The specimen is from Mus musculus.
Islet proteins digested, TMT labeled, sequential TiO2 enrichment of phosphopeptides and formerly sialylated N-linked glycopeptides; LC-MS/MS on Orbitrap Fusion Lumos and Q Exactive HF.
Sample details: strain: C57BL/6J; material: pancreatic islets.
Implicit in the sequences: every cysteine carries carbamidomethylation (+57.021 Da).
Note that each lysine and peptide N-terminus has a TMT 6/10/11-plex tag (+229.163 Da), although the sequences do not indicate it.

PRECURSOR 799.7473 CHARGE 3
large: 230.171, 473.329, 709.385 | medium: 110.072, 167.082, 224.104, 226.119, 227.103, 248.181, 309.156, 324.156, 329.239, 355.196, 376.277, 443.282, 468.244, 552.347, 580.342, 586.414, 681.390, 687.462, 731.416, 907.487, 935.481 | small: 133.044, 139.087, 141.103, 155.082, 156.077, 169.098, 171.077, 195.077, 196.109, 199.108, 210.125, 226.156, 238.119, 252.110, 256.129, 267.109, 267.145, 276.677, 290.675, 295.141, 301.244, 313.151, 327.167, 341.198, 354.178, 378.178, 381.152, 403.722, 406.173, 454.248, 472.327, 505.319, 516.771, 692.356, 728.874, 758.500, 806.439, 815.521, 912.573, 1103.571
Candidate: VNHEPEPASGAS[Phospho]PGATIPK [80%]; or VNHEPEPAS[Phospho]GASPGATIPK [15%]
These differ only in where the modification sits.
Precursor neutral mass: 2396.220 Da
Explained peaks (first sequence): immonium H at 110.072; internal PA-CO at 141.103; internal PG at 155.082; internal PA at 169.098; internal EP-CO at 199.108; internal PGA at 226.119; internal EP at 227.103; tag ion at 230.171; internal PAS-H2O at 238.119; internal NH at 252.110; internal PAS at 256.129; internal HE at 267.109; b3++ at 290.675; a1+ at 301.244; internal PASG at 313.151; internal PEP at 324.156; internal PGAT at 327.167; b1+ at 329.239; b4++ at 355.196; y1+ at 376.277; internal NHE at 381.152; b5++ at 403.722; b2+ at 443.282; b6++ at 468.244; y2+ at 473.329; b7++ at 516.771; a3+ at 552.347; b3+ at 580.342; y3+ at 586.414; a4+ at 681.390; y4+ at 687.462; b4-NH3+ at 692.356; b4+ at 709.385; y5+ at 758.500; b5+ at 806.439; y6+ at 815.521; a6+ at 907.487; y7+ at 912.573; b6+ at 935.481; b8+ at 1103.571